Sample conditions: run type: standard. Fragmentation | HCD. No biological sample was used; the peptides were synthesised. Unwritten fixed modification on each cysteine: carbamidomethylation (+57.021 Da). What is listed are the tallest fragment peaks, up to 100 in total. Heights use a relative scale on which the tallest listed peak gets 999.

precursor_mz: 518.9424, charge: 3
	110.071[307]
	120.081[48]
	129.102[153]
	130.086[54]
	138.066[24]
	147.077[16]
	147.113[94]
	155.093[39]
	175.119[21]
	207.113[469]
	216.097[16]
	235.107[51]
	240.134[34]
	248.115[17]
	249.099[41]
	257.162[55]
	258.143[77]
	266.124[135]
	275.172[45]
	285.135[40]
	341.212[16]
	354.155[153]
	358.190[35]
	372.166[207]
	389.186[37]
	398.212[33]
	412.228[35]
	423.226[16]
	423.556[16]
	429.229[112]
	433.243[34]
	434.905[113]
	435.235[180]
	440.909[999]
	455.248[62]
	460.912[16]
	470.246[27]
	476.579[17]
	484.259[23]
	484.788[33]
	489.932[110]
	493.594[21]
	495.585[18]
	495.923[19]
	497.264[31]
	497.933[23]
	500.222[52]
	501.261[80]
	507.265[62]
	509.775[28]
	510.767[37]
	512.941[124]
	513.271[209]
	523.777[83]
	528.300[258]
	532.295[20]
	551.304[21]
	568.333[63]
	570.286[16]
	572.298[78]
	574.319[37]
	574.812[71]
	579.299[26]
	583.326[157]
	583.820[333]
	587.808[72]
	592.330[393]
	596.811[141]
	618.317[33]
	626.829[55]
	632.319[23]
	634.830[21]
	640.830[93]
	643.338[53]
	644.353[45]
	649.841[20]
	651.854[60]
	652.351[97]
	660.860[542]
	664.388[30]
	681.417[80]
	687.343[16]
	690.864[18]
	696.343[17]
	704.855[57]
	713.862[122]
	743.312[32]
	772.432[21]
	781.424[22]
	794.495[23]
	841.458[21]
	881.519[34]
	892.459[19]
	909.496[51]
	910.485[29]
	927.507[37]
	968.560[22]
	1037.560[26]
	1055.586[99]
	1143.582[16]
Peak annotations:
y1	147.113
y2	275.172
y3	412.228
y4	568.333
y5	681.417
y5^2	341.212
y6	794.495
y7	881.519
y8	968.560
y8^2	484.788
y9	1055.586
y9^2	528.300
y10^2	592.330
y11^2	660.860
y11^3	440.909
y12^3	489.932
b2	235.107
b3	372.166
b4	500.222
b10	1143.582
b10^2	572.298
b11^2	640.830
b12^2	704.855
y1-H2O	129.102
y1-NH3	130.086
y2-H2O	257.162
y2-NH3	258.143
y4-NH3	551.304
y5-NH3	664.388
y10-H2O^2	583.326
y10-NH3^2	583.820
y11-H2O^2	651.854
y11-NH3^2	652.351
b3-H2O	354.155
b7-H2O	743.312
b11-NH3^2	632.319
b12-NH3^2	696.343
a2	207.113
p-H2O^3	512.941
p-NH3^3	513.271
int(QS)	216.097
int(HQ)	266.124
int(FH)	285.135
imm. H	110.071
imm. F	120.081
Peptide matches:
1. SFHQSSSLLRHQK, 99%
Mass error: -0.6 ppm | Neutral mass: 1553.805 Da | Order taken from the database: none